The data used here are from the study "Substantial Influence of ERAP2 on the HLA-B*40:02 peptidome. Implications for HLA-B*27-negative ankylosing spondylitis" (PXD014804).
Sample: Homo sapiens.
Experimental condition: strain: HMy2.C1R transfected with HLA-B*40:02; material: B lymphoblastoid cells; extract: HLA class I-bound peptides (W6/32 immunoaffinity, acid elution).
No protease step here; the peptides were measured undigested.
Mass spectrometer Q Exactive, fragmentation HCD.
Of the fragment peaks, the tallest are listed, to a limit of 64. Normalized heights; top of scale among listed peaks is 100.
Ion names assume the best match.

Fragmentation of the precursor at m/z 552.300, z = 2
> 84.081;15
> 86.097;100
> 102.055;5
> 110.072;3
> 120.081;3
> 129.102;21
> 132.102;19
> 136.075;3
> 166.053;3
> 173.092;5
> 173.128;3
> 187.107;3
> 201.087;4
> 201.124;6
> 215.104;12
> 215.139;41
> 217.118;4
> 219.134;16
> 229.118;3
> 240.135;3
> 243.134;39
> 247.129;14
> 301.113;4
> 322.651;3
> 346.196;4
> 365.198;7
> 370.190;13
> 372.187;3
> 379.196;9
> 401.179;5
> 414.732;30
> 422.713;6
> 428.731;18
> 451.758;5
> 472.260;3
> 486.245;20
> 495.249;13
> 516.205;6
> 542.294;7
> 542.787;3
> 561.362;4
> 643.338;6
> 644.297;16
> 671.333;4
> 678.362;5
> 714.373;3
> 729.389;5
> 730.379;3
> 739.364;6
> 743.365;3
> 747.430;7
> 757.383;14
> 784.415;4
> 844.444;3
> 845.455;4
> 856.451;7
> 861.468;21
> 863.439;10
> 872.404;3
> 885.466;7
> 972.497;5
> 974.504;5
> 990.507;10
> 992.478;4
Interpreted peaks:
132.102: y1 +L
219.134: y2 +S
561.362: y5 +KIT
747.430: y7 +GE
861.468: y8 +N
990.507: y9 +E
243.134: b2 +IE
671.333: b6
784.415: b7 +I
885.466: b8 +T
972.497: b9 +S
201.124: y2-H2O
844.444: y8-NH3
215.139: a2
643.338: a6
301.113: internal ENG
84.081: imm. K-NH3
86.097: imm. L/I
102.055: imm. E
Ranking: {"IENGEKITSL": "secure"}
PTMs: none
Calculated monoisotopic mass: 1102.5870 Da
Intensity explained: 49%
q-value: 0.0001
Source protein: Nuclear pore glycoprotein p62 (NUP62, P37198)
Species: Homo sapiens
Neutral mass: 1102.585 Da